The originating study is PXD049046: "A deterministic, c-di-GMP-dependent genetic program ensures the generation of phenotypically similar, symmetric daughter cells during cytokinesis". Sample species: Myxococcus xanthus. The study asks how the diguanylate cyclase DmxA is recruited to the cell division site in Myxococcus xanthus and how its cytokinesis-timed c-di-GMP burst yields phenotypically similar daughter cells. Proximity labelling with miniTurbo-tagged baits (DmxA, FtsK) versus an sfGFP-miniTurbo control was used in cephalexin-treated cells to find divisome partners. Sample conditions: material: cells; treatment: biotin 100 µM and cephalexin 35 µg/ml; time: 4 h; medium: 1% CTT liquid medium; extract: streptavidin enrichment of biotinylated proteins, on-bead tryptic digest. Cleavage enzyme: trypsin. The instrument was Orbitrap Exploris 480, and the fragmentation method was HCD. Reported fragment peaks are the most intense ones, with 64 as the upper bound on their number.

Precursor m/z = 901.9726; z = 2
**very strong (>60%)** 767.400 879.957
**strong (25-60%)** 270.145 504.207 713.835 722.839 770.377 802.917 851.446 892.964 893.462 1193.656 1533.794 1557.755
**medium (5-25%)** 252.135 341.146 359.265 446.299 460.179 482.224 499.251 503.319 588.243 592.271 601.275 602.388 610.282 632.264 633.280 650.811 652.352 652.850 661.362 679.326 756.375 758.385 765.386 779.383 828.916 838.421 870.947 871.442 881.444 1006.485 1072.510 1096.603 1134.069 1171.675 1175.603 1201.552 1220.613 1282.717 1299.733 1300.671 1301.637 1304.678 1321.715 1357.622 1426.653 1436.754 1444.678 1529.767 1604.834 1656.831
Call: TPAPDQPPFVEVGSIVK, carrying a sodium ion in place of a proton (+21.982 Da) at an undetermined site (very likely, 90%)
Taxon: Myxococcus xanthus
Annotation: 252.135 (b3-H2O); 270.145 (b3); 341.146 (int. PDQ); 359.265 (y3); 446.299 (y4); 482.224 (b5); 503.319 (y5); 592.271 (b6-H2O); 602.388 (y6); 610.282 (b6); 652.352 (y12-H2O++); 652.850 (y12-NH3++); 661.362 (y12++); 767.400 (y14++); 802.917 (y15++); 851.446 (y16++); 892.964 (precursor-H2O++); 893.462 (precursor-NH3++); 1096.603 (y10); 1193.656 (y11); 1201.552 (b11); 1304.678 (y12-NH3); 1321.715 (y12); 1426.653 (b14-H2O); 1436.754 (y13); 1444.678 (b14); 1529.767 (a15); 1533.794 (y14); 1557.755 (b15); 1604.834 (y15); 1656.831 (b16)